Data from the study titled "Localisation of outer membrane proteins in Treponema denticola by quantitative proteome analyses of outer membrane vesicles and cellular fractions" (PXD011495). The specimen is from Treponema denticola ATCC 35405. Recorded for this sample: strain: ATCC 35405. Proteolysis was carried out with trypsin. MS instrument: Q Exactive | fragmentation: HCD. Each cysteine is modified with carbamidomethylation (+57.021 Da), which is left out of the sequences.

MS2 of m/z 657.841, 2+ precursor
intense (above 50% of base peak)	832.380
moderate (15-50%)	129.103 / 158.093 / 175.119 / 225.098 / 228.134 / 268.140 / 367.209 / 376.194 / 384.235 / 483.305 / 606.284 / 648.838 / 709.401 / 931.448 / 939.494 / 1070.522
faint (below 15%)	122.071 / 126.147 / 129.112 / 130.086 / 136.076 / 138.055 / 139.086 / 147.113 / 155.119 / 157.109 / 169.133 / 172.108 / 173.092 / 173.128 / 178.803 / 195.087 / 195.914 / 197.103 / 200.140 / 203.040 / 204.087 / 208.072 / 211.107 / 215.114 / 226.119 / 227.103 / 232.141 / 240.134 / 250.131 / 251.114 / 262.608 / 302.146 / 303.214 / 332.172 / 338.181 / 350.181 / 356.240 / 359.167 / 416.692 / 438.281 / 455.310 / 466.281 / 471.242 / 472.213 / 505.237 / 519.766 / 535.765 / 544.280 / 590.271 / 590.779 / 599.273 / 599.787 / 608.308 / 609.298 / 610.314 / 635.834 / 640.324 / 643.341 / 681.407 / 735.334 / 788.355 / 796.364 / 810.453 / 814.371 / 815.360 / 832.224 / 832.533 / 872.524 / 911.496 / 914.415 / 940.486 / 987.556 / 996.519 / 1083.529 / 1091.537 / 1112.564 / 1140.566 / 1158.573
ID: VQRVPETEGSGR
Assignment confidence: 99%
Formula: C53H91N19O20 | Share of listed intensity explained: 68% | Backbone bonds with an ion: 11 of 11 | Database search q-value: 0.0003 | From protein: Peptide chain release factor 1 (prfA, Q73JU6) | Location: 183-194 | Species: Treponema denticola | Neutral mass: 1313.667 Da
Peak annotations: 175.119 (y1), 232.141 (y2), 376.194 (y4), 505.237 (y5), 606.284 (y6), 735.334 (y7), 832.380 (y8), 416.692 (y8(2+)), 931.448 (y9), 544.280 (y10(2+)), 608.308 (y11(2+)), 228.134 (b2), 384.235 (b3), 483.305 (b4), 709.401 (b6), 810.453 (b7), 939.494 (b8), 996.519 (b9), 1140.566 (b11), 157.109 (y1-H2O), 158.093 (y1-NH3), 215.114 (y2-NH3), 302.146 (y3-NH3), 359.167 (y4-NH3), 814.371 (y8-H2O), 815.360 (y8-NH3), 914.415 (y9-NH3), 1070.522 (y10-NH3), 535.765 (y10-NH3(2+)), 211.107 (b2-NH3), 367.209 (b3-NH3), 466.281 (b4-NH3), 200.140 (a2), 356.240 (a3), 455.310 (a4), 681.407 (a6), 911.496 (a8), 1112.564 (a11), 648.838 (parent-H2O(2+)), 227.103 (int PE), 129.112 (Imm-R)